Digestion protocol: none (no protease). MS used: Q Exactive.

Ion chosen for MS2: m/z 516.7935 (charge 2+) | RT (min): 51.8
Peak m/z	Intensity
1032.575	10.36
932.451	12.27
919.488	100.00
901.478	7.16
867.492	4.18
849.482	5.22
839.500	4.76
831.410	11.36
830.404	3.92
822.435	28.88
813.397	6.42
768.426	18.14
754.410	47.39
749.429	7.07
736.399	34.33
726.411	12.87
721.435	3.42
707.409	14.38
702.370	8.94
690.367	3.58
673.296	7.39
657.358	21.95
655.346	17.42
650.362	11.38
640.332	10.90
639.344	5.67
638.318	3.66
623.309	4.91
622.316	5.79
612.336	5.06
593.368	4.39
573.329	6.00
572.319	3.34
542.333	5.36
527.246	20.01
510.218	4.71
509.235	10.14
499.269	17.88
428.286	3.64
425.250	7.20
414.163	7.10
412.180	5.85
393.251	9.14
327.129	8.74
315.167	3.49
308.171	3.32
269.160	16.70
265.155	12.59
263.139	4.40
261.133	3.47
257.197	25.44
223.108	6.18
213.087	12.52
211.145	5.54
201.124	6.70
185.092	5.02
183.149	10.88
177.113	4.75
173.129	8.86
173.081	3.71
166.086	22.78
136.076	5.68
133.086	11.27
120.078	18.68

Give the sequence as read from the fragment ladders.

The precursor, m/z 516.7935 with charge state 2+, has neutral mass 1031.572 Da.

Series: y; read from: C-terminus; start: water plus a proton (19.018):
y1 166.086: +147.068 = F
y2 265.155: +99.069 = V
y3 393.251: +128.096 = K
y5 593.368: +200.117 = a gap (could be L/I + S, or T + V, in either order)
y6 707.409: +114.041 = N
y7 822.435: +115.026 = D
y8 919.488: +97.053 = P
From: last y ion; to: whole peptide (MH+); difference: 113.09 = L/I

b series from the N-terminal end, starting value H+ (1.007):
b2 211.145: +210.138 = a gap (could be L/I + P, in either order)
b? 527.246: +316.101 = an open gap
b? 640.332: +113.086 = L/I
b? 768.426: +128.094 = K
b? 867.492: +99.066 = V
Subtract the last b ion from the whole peptide (MH+, less water): 147.08 = F

Joining the ladders at b 527.246 and y 593.368: 87.03 = S

With a calculated mass of 1031.565 Da, LPDNSLKVF is the matched peptide. These steps cannot tell L from I.

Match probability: 0.99
What each peak is: 166.086 = y1 | 173.129 = int(SL-CO) | 183.149 = a2 | 185.092 = int(PD-CO) | 201.124 = int(SL) | 211.145 = b2 | 213.087 = int(PD) | 265.155 = y2 | 315.167 = int(NSL) | 327.129 = int(PDN) | 393.251 = y3 | 414.163 = int(PDNS) | 428.286 = int(SLKV) | 509.235 = b5-H2O | 510.218 = b5-NH3 | 527.246 = b5 | 593.368 = y5 | 612.336 = a6 | 622.316 = b6-H2O | 623.309 = b6-NH3 | 640.332 = b6 | 655.346 = int(PDNSLK) | 707.409 = y6 | 768.426 = b7 | 822.435 = y7 | 839.500 = a8 | 849.482 = b8-H2O | 867.492 = b8 | 901.478 = y8-H2O | 919.488 = y8 | 1032.575 = prec